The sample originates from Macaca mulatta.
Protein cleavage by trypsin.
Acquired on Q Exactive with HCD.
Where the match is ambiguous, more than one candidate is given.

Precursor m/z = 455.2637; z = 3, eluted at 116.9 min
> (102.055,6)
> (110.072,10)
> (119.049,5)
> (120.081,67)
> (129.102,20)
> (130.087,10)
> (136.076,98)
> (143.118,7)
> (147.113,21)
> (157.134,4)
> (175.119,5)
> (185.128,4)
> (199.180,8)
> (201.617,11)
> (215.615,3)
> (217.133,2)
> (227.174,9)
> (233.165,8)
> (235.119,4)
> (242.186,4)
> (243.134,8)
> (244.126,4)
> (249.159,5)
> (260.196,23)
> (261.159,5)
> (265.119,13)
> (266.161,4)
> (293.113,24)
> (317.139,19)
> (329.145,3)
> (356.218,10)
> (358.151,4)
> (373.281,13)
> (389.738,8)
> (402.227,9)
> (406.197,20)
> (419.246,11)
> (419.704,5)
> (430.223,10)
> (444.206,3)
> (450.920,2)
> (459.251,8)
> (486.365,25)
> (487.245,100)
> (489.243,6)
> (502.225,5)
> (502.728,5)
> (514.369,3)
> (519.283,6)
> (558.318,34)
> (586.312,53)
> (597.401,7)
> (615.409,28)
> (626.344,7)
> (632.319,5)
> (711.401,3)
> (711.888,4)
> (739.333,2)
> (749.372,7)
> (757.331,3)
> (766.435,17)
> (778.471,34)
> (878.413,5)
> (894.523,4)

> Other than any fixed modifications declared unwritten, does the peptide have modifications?
Yes. Modification entry: carbamidomethylation on C2.

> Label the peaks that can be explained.
147.113 y1 +K, 260.196 y2 +L, 373.281 y3 +L, 486.365 y4 +L, 615.409 y5 +E, 778.471 y6 +Y, 389.738 y6++, 317.139 b2 +RC[Carbamidomethyl], 430.223 b3 +L, 215.615 b3++, 487.245 b4 +G, 244.126 b4++, 586.312 b5 +V, 749.372 b6 +Y, 878.413 b7 +E, 129.102 y1-H2O, 130.087 y1-NH3, 242.186 y2-H2O, 597.401 y5-H2O, 235.119 b4-H2O++, 402.227 a3, 459.251 a4, 558.318 a5, 199.180 LL-CO internal, 227.174 LL internal, 243.134 EL internal, 265.119 YE-CO internal, 293.113 YE internal, 356.218 ELL internal, 406.197 YEL internal, 519.283 YELL internal, 102.055 immonium E, 136.076 immonium Y

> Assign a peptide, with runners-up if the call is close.
1) RC[Carbamidomethyl]LGVYELLLK (very high)

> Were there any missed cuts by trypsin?
Missed sites: 1, after R1.